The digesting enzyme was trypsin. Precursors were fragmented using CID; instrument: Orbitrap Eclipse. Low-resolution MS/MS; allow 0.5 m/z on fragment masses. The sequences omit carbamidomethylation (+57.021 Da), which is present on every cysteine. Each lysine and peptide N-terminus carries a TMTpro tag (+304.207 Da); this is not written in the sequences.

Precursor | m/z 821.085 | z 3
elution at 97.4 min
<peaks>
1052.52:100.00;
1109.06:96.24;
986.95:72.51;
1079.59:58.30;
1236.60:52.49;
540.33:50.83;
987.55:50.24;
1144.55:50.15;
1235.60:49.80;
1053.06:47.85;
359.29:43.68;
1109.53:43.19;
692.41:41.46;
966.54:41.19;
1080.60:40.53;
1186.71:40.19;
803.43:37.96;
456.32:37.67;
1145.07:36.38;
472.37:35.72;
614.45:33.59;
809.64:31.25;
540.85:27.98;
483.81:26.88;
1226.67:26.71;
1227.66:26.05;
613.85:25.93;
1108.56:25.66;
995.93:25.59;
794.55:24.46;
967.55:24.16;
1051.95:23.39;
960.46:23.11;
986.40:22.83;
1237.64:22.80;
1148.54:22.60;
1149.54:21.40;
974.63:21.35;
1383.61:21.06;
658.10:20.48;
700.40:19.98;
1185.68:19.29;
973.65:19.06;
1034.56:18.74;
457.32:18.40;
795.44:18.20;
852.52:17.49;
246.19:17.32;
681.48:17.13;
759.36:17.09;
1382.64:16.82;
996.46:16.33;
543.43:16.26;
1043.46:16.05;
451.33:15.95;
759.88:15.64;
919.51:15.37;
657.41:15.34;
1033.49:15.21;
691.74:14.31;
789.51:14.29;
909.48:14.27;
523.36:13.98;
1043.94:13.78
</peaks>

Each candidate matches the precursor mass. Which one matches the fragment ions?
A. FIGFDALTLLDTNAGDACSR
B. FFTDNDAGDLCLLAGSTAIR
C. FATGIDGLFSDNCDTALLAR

Candidate C: FATGIDGLFSDNCDTALLAR.

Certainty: secure
Explained peaks:
y2 246.19
y3 359.29
y4 472.37
b7++ 483.81
b2 523.36
y5 543.43
b10++ 657.41
b4 681.48
y12++ 691.74
y7 759.36
b5 794.55
b6 or b14++ 909.48
y8 919.51
b7 966.54
b7 isotope 967.55
y19-H2O++ 996.46
y9 1033.49
b17++ 1051.95
b8 1079.59
b8 isotope 1080.60
b18++ 1108.56
b19++ 1144.55
y10 1148.54
b9 1226.67
b9 isotope 1227.66
y11 1235.60
y12 1382.64